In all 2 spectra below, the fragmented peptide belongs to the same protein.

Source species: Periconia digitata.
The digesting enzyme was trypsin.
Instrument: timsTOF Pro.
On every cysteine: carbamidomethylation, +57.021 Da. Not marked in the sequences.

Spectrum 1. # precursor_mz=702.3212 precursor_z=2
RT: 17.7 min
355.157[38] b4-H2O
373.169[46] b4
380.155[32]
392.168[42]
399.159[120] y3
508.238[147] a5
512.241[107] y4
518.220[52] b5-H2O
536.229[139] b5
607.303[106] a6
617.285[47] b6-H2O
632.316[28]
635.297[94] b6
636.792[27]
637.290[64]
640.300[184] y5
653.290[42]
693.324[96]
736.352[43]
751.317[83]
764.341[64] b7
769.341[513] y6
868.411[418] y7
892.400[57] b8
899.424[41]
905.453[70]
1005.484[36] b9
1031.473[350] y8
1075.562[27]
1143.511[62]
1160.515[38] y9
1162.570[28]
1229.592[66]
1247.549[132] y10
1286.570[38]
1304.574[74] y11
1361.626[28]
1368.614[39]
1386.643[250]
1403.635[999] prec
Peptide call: VGSEYVEQIHEN (0.99)

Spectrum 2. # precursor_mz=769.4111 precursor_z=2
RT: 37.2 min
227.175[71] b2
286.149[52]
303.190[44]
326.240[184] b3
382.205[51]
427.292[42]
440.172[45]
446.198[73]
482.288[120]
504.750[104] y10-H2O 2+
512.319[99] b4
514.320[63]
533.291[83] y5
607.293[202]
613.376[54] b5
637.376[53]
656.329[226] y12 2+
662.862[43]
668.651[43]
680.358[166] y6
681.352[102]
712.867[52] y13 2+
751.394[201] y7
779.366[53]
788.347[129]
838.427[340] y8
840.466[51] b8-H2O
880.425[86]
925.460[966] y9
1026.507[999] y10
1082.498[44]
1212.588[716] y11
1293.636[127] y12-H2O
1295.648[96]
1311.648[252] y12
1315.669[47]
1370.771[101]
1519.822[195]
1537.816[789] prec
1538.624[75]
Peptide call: LIVWTSSAFSALDK (0.99)

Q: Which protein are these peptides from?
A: Large ribosomal subunit protein uL4 C-terminal domain-containing protein (PDIGIT_LOCUS6252, A0A9W4XLS6).

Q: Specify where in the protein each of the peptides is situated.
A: LIVWTSSAFSALDK (253-266), VGSEYVEQIHEN (360-371).

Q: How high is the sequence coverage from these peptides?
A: Residues covered: 26; residues in the protein: 371; coverage: 7%.